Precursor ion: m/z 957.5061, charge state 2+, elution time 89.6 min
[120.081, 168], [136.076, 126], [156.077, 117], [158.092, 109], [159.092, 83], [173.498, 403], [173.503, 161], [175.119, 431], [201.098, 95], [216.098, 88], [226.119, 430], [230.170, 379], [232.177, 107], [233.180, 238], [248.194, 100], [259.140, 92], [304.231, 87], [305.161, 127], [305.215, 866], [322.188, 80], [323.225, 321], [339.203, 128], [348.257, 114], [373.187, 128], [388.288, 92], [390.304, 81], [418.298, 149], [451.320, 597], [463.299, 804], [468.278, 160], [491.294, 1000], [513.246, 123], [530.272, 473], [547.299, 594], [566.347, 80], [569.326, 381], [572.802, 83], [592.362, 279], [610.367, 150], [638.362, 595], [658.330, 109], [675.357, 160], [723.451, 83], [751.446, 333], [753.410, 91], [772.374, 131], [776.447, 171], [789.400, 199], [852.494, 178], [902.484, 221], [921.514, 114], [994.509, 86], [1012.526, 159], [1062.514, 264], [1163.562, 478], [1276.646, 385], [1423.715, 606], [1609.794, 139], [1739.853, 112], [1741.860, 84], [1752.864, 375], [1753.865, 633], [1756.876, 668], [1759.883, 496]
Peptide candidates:
#1 (tmtpro)-WFLTC(cam)INQPQFR 0.99
Modified residues: a TMTpro tag on the N-terminus and carbamidomethylation on C5
Molecular formula: C83[13C]7H133N21[15N]2O21S
Monoisotopic mass: 1912.9943 Da
Mass error: +1.8 ppm
Matched intensity: 56%
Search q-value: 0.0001
Neutral mass: 1912.998 Da
Stretches of unproven order: P9-Q10
Interpreted peaks:
immonium F 120.08
y1-NH3+ 158.09
immonium W 159.09
y1+ 175.12
int. QP 226.12
y2-NH3+ 305.16
whole tag 305.22
y2+ 322.19
int. PQF 373.19
a1+ 463.30
b1+ 491.29
y4-NH3+ 530.27
y4+ 547.30
a2+ 610.37
b2+ 638.36
y5-NH3+ 658.33
y5+ 675.36
a3+ 723.45
b3+ 751.45
y6-NH3+ 772.37
y6+ 789.40
b4+ 852.49
y7+ 902.48
b5-H2O+ 994.51
b5+ 1012.53
y8+ 1062.51
y9+ 1163.56
y10+ 1276.65
y11+ 1423.72

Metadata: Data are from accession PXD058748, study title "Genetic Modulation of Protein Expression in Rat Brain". The sample comes from Rattus norvegicus. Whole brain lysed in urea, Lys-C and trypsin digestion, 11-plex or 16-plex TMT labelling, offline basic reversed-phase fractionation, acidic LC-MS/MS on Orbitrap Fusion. Sample conditions: material: whole brain. The proteins had been digested by trypsin. The instrument in this experiment was Orbitrap Fusion; ions were fragmented by HCD.